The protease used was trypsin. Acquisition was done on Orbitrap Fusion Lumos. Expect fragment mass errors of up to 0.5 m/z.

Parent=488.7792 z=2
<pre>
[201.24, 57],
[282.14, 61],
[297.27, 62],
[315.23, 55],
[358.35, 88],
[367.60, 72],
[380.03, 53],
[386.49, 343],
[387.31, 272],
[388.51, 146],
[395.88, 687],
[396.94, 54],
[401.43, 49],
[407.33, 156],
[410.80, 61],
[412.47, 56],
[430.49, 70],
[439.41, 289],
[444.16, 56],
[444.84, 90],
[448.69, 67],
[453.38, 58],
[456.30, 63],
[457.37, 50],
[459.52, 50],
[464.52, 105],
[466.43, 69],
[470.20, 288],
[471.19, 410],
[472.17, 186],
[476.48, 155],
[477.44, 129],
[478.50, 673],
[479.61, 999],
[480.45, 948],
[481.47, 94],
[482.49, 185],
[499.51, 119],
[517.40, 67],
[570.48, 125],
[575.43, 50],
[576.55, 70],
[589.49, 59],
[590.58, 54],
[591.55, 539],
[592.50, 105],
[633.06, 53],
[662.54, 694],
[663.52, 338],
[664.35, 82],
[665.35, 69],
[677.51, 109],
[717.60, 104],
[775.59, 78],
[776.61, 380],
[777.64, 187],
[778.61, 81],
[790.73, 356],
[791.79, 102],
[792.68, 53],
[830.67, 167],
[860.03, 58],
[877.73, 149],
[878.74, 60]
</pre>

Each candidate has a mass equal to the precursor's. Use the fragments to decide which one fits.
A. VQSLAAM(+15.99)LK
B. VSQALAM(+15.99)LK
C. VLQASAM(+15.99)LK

Result: B, VSQALAM(+15.99)LK. Matching b and y ions: 10 for A, 14 for B and 9 for C.

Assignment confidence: 0.99
Fragment annotation:
m/z 479.61: prec-H2O++
m/z 662.54: y6
m/z 395.88: y7++
m/z 478.50: y4
m/z 591.55: y5
m/z 790.73: y7
m/z 386.49: b4
m/z 663.52: y6 iso1
m/z 439.41: y8++
m/z 482.49: b5-NH3
m/z 830.67: b8
m/z 407.33: y3
m/z 877.73: y8
m/z 570.48: b6
m/z 499.51: b5
m/z 592.50: y5 iso1
m/z 717.60: b7
m/z 791.79: y7 iso1
m/z 297.27: b3-H2O
m/z 878.74: y8 iso1
m/z 315.23: b3